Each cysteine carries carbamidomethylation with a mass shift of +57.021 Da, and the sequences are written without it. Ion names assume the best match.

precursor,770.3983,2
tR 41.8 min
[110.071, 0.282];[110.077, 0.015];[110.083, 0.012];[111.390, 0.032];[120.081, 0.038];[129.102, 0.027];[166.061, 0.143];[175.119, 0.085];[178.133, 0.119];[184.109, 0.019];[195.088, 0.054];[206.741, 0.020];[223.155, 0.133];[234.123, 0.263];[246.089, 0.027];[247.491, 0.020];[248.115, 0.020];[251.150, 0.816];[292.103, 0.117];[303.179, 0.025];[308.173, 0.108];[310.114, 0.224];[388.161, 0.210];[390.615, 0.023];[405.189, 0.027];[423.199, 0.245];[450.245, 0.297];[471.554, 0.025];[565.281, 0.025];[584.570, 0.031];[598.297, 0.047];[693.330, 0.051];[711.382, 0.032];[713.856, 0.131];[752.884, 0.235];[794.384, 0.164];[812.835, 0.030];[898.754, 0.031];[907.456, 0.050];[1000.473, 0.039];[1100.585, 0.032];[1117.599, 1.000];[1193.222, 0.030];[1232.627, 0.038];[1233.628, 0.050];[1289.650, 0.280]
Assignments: [(1117.599, "y9"), (251.150, "b2"), (450.245, "y3"), (110.071, "imm H"), (1289.650, "y11"), (423.199, "b4"), (310.114, "int HGD"), (794.384, "y6"), (223.155, "a2"), (713.856, "y12^2"), (308.173, "b3"), (175.119, "y1"), (195.088, "int HG"), (693.330, "y5"), (907.456, "y7"), (1233.628, "y10 M+1"), (120.081, "imm F"), (1232.627, "y10"), (1100.585, "y9-NH3"), (405.189, "b4-H2O"), (303.179, "y2")]
Proposed sequence: LHGDPLLTQDFQR 0.99
Modifications: none
Chemical formula: C68H106N20O21
Theoretical neutral mass: 1538.7841 Da
Precursor mass error: -1.4 ppm
Intensity explained: 72%
Cleavages seen: 10 of 12
Precursor neutral mass: 1538.782 Da
Stretches of unproven order: P5-L6, Q9-D10

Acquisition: Organism of origin: Homo sapiens. Frag. method: HCD.